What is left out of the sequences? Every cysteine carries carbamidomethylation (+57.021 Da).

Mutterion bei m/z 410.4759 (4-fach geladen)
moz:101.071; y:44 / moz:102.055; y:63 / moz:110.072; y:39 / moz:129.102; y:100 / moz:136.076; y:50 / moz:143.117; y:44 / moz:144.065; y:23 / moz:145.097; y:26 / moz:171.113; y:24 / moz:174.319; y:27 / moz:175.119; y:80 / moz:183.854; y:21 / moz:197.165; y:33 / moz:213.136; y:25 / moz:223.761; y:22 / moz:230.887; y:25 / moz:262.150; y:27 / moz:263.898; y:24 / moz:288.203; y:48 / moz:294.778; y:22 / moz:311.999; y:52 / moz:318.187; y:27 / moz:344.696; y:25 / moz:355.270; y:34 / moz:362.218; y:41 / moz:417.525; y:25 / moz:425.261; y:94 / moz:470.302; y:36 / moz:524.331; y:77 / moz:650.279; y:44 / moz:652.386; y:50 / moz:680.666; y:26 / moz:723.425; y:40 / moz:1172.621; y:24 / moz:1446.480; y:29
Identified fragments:
m/z 175.12: y1 +R
m/z 288.20: y2 +L
m/z 425.26: y3 +H
m/z 213.14: y3++
m/z 524.33: y4 +V
m/z 652.39: y5 +Q
m/z 723.43: y6 +A
m/z 362.22: y6++
m/z 355.27: b3 +KLL
m/z 470.30: b4 +D
m/z 318.19: y5-NH3++
m/z 101.07: Q immonium
m/z 102.06: E immonium
m/z 110.07: H immonium
Best candidate: KLLDTDETAQVHLR
ID confidence: 99%
Other contenders: none
Modified residues: none
Elemental formula: C70H119N21O24
Theoretical neutral mass: 1637.8737 Da
Mass error: +0.5 ppm
Order not fixed by the main ion series: K1-L3, T5-T8

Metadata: The proteins underwent trypsin digestion. The spectra come from Q Exactive, and fragmentation was by HCD.